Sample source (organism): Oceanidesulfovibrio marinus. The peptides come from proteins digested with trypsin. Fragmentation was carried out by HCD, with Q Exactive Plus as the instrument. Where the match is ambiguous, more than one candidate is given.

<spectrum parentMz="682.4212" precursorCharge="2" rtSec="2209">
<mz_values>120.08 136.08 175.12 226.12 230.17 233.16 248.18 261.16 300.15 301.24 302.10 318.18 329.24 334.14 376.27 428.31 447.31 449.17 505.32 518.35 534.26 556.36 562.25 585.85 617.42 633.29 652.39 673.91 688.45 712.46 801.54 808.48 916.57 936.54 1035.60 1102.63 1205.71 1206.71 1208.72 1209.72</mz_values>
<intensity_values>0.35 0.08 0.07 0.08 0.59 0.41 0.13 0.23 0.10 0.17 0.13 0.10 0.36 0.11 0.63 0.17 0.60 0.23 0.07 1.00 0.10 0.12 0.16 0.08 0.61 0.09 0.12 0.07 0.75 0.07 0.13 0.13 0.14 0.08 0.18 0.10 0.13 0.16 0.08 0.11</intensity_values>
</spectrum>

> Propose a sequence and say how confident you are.
(tmt)-VVQGVFEK(tmt) - 99%

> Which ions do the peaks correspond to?
376.27 y1 | 230.17 whole tag | 329.24 b1 | 120.08 F immonium | 1035.60 y7 | 428.31 b2 | 301.24 a1 | 808.48 y5 | 556.36 b3 | 652.39 y3 | 936.54 y6 | 673.91 p-17^2 | 712.46 b5 | 505.32 y2

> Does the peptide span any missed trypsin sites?
No site was missed.

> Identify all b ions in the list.
b1, b2, b3 and b5.

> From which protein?
Hydrogenase iron-sulfur subunit (E8L03_09640, A0ABX6NEY9), residues 396 to 403; the same sequence is also encoded elsewhere (other genes: 1).